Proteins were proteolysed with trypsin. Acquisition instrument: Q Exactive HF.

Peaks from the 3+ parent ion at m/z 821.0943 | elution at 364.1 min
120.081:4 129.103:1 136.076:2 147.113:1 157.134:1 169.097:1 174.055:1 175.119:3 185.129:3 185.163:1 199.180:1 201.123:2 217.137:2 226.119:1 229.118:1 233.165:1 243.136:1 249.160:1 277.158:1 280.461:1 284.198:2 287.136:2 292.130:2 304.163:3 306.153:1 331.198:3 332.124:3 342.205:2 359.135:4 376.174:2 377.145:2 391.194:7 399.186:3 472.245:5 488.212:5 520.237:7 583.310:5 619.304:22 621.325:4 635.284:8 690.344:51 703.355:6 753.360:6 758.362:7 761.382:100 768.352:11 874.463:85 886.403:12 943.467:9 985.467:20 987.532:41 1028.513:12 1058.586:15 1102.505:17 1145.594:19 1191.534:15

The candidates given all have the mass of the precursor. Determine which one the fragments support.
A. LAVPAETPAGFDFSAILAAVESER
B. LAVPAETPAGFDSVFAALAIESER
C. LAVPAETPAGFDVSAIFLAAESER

Option A.

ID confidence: 99%
Identified fragments:
| m/z | ion |
|---|---|
| 761.38 | y7 |
| 874.46 | y8 |
| 690.34 | y6 |
| 619.30 | y5 |
| 1058.59 | y10 |
| 635.28 | PAGFDF internal |
| 391.19 | y3 |
| 520.24 | y4 |
| 488.21 | PAGFD internal |
| 120.08 | immonium F |
| 175.12 | y1 |
| 304.16 | y2 |
| 185.13 | b2 |
| 399.19 | PAET internal |
| 201.12 | VE-CO internal |
| 284.20 | b3 |
| 287.14 | y2-NH3 |
| 157.13 | a2 |
| 226.12 | PAG internal |
| 169.10 | PA internal |
| 229.12 | VE internal |